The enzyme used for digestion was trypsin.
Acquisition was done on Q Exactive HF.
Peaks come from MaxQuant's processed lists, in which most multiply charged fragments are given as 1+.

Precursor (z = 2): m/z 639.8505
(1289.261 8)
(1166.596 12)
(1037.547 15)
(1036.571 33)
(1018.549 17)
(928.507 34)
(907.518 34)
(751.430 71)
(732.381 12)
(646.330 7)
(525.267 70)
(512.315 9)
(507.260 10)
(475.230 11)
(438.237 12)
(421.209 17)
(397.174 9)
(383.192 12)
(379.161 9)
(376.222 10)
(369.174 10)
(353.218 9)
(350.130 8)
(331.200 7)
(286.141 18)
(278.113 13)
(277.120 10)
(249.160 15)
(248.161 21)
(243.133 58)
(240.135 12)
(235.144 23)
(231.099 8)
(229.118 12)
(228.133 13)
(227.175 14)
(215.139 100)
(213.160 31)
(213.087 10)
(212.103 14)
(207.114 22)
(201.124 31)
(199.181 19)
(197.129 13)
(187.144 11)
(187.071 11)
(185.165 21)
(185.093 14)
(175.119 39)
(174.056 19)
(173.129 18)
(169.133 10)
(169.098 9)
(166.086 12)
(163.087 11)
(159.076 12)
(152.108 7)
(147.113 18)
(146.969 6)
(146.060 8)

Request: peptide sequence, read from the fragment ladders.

A neutral mass of 1277.686 Da follows from the precursor at m/z 639.8505 with charge 2+.

Reading from the C-terminal end, the y series starts at water plus a proton (19.018):
y1 147.113: +128.095 = K
y2 248.161: +101.048 = T
y3 438.237: +190.076 = W(+3.99)
y4 525.267: +87.030 = S
y6 751.430: +226.163 = a gap consistent with L/I + L/I
y ion 907.518: +156.088 = a gap, perhaps R, or G + V
y ion 1036.571: +129.053 = E
From the end of the y ladder to the whole peptide (MH+): 242.12 = a gap, perhaps E + L/I, or K + N

Putting the steps together: (242.12 Da)E(156.088 Da)(226.163 Da)SW(kyn)TK. This is not a full sequence.

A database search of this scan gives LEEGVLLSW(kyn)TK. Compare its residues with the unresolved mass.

- LE: calculated 242.127, observed 242.12
- GV: calculated 156.090, observed 156.088
- LL: calculated 226.168, observed 226.163
The peptide's calculated mass is 1277.687 Da.

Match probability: 90%
Explained peaks:
ion	m/z
y_1	147.113
internal EG-28	159.076
internal LS-28	173.129
internal VL-28	185.165
internal EG	187.071
internal LL-28	199.181
internal LS	201.124
internal VL	213.160
a_2	215.139
internal LL	227.175
b_2	243.133
y_2	248.161
internal SW(kyn)	278.113
internal EGV	286.141
y_6^2	376.222
internal SW(kyn)T	379.161
y_3-17	421.209
y_3	438.237
y_4-18	507.260
y_4	525.267
y_6	751.430
y_8	907.518
y_9-18	1018.549
y_9	1036.571